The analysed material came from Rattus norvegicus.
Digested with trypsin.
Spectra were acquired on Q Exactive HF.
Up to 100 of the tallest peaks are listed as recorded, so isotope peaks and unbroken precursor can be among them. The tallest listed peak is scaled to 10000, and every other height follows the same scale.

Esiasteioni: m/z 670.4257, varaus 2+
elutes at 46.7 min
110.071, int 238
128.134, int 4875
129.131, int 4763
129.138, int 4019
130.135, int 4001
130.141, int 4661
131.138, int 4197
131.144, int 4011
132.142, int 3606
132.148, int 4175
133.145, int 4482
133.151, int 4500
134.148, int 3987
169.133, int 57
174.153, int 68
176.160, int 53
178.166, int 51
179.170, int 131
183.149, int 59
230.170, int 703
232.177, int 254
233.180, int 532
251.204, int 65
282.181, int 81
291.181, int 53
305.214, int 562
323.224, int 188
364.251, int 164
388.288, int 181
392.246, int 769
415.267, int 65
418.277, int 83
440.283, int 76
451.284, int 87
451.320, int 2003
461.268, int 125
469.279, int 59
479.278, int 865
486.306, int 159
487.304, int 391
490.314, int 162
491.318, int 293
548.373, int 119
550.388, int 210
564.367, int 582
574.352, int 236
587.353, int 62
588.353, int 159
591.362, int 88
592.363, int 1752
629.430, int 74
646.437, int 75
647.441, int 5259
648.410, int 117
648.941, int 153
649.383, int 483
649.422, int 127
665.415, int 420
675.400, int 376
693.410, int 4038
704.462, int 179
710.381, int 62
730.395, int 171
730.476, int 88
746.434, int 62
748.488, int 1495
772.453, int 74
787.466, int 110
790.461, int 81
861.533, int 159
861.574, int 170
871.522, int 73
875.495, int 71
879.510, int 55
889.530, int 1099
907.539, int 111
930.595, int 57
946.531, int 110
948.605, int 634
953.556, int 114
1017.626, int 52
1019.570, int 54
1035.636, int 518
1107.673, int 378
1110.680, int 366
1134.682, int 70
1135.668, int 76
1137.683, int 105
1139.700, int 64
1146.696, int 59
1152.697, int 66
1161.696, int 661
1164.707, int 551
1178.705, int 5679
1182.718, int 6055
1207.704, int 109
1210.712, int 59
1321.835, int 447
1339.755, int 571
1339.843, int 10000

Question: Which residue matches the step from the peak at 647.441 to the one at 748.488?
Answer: The residue matching the gap of 101.047 is threonine (T), residue mass 101.048.

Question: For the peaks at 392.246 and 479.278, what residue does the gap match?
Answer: The difference is 87.032, which corresponds to serine (S), residue mass 87.032.

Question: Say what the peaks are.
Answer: 451.320 (y1 +K[+304.2071]), 550.388 (y2 +V), 647.441 (y3 +P), 748.488 (y4 +T), 861.574 (y5 +L), 948.605 (y6 +S), 392.246 (b1 +[+304.2071]-S), 479.278 (b2 +S), 592.363 (b3 +L), 693.410 (b4 +T), 790.461 (b5 +P), 889.530 (b6 +V), 629.430 (y3-18), 730.476 (y4-18), 930.595 (y6-18), 461.268 (b2-18), 574.352 (b3-18), 675.400 (b4-18), 772.453 (b5-18), 871.522 (b6-18), 364.251 (a1), 451.284 (a2), 564.367 (a3), 665.415 (a4), 861.533 (a6), 1339.843 (precursor), 305.214 (whole tag), 128.134 (reporter), 129.131 (reporter), 129.138 (reporter), 130.135 (reporter), 130.141 (reporter), 131.138 (reporter), 131.144 (reporter), 132.142 (reporter), 132.148 (reporter), 133.145 (reporter), 133.151 (reporter), 134.148 (reporter)

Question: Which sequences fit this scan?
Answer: [+304.2071]-SSLTPVK[+304.2071]
Confidence in the match: 0.99

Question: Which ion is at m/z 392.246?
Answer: Ion: b1. m/z: 392.246. Corresponds to the first residue (S), charge 1+.

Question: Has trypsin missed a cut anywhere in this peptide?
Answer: None.